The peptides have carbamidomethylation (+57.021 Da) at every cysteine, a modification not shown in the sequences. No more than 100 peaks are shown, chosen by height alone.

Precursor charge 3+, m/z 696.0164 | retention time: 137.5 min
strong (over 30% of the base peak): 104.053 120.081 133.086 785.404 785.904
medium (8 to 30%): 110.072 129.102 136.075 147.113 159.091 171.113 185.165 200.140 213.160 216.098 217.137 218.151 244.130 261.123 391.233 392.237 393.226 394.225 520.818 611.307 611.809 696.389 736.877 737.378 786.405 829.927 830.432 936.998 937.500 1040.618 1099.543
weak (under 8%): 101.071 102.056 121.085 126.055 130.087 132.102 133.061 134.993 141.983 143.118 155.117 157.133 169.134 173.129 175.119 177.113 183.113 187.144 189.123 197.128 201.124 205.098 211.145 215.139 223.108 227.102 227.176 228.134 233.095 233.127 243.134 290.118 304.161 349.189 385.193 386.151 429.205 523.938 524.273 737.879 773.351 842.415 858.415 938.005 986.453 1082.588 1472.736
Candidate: LGMTNPPYILEHLEEMAK (confidence 99%)
Mods: none
Calculated monoisotopic mass: 2085.0275 Da
Explained intensity: 47%
Bond coverage: 10 of 17
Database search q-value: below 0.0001
Source protein: Threonylcarbamoyladenosine tRNA methylthiotransferase (CDKAL1, Q5VV42)
Species: Homo sapiens
Order not shown by the fragments: L1-G2, M3-T4, P7-I9, H12-E15
Peak annotations:
147.11 → y1
218.15 → y2
349.19 → y3
429.21 → y7²⁺
986.45 → y8
1099.54 → y9
1472.74 → y12
736.88 → y12²⁺
785.40 → y13²⁺
842.42 → y14²⁺
171.11 → b2
129.10 → y1-H2O
130.09 → y1-NH3
200.14 → y2-H2O
201.12 → y2-NH3
385.19 → b4-H2O
1082.59 → b10-H2O
143.12 → a2
290.12 → int GMT
102.06 → imm(E)
104.05 → imm(M)
110.07 → imm(H)
136.08 → imm(Y)
737.38 → y12²⁺ iso1
737.88 → y12²⁺ iso2
785.90 → y13²⁺ iso1
786.41 → y13²⁺ iso2

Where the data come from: The sample comes from Homo sapiens. Proteolysis: trypsin. Instrument: Q Exactive.